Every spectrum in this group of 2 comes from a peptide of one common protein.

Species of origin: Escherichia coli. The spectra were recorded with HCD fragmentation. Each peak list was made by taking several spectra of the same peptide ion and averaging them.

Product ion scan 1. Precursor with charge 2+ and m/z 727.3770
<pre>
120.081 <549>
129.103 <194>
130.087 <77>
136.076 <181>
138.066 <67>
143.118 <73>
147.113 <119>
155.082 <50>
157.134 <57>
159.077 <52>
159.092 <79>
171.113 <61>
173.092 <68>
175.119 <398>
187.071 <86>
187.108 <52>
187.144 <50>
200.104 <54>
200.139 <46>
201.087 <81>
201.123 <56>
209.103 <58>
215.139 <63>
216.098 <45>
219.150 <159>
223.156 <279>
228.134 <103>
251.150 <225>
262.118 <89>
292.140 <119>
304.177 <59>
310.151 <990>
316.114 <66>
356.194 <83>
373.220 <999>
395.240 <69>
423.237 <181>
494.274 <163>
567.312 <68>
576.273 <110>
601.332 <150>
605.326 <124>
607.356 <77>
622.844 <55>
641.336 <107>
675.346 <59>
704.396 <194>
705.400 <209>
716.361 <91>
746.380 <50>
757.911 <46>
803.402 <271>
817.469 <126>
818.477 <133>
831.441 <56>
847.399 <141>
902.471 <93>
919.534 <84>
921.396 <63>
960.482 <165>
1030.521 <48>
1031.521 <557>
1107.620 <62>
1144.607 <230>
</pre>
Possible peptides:
#1 TAHIALMDIDPTR (prob. 99%)
Fragment assignments: 175.119 = y1, 373.220 = y3, 601.332 = y5, 716.361 = y6, 847.399 = y7, 960.482 = y8, 1031.521 = y9, 1144.607 = y10, 641.336 = y11²⁺, 173.092 = b2, 310.151 = b3, 423.237 = b4, 494.274 = b5, 607.356 = b6, 356.194 = y3-NH3, 155.082 = b2-H2O, 292.140 = b3-H2O, 395.240 = a4, 209.103 = int. AH, 223.156 = int. HI-CO, 251.150 = int. HI

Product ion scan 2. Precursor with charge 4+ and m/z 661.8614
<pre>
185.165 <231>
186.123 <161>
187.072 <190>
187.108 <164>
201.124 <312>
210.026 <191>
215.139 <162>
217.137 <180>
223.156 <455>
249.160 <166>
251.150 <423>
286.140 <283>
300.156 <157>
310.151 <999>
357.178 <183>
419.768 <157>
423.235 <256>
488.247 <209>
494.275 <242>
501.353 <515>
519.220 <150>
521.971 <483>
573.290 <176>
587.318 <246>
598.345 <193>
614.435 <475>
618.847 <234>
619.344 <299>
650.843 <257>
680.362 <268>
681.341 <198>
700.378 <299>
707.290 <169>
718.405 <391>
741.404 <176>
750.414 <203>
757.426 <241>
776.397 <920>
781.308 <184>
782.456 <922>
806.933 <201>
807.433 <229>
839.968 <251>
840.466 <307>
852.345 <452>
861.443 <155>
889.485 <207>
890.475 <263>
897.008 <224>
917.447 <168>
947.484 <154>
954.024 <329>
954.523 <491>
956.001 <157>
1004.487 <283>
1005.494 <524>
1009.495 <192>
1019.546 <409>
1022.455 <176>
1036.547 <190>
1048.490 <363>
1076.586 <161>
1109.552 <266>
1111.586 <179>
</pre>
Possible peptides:
#1 TAHIALMDIDPTRLEESHIVVRK (prob. 99%)
Fragment assignments: 501.353 = y4, 614.435 = y5, 419.768 = y7²⁺, 782.456 = y13²⁺, 521.971 = y13³⁺, 839.968 = y14²⁺, 954.024 = y16²⁺, 1019.546 = y17²⁺, 741.404 = y19³⁺, 618.847 = y21⁴⁺, 310.151 = b3, 423.235 = b4, 494.275 = b5, 947.484 = b17²⁺, 840.466 = y14²⁺ 13C, 954.523 = y16²⁺ 13C

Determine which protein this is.
Alpha-galactosidase (melA, P06720).

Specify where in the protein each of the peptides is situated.
TAHIALMDIDPTR (33-45), TAHIALMDIDPTRLEESHIVVRK (33-55).

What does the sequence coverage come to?
The sequence coverage is 23 of 451 residues, equal to 5%.